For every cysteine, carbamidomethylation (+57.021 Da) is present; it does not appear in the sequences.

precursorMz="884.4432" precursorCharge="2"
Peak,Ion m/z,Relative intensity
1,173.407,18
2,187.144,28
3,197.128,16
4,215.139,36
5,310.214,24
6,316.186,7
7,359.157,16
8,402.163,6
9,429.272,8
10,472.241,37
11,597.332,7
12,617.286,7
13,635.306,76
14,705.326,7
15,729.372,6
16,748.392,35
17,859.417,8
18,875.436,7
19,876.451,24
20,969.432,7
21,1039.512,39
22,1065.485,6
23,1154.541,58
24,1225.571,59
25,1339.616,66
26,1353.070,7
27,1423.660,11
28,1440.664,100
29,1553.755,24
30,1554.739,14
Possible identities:
1) LTITNADYQIYLN(-nh3)DK, fair
Peak labels: 187.144 a2, 197.128 b2-H2O, 215.139 b2, 310.214 b3-H2O, 316.186 internal TIT, 359.157 y3, 402.163 internal TNAD, 429.272 b4, 472.241 y4, 597.332 b6-NH3, 617.286 y5-H2O, 635.306 y5, 729.372 b7, 748.392 y6, 859.417 y7-NH3, 875.436 p-H2O++, 876.451 y7, 1039.512 y8, 1154.541 y9, 1225.571 y10, 1339.616 y11, 1423.660 y12-NH3, 1440.664 y12, 1553.755 y13

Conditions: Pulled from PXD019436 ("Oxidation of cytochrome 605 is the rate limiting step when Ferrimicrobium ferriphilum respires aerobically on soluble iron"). Organism of origin: Ferrimicrobium acidiphilum DSM 19497. Sample conditions: strain: DSM 19497; material: cells. Protein cleavage by trypsin. Mass spectrometer Orbitrap Fusion, fragmentation HCD.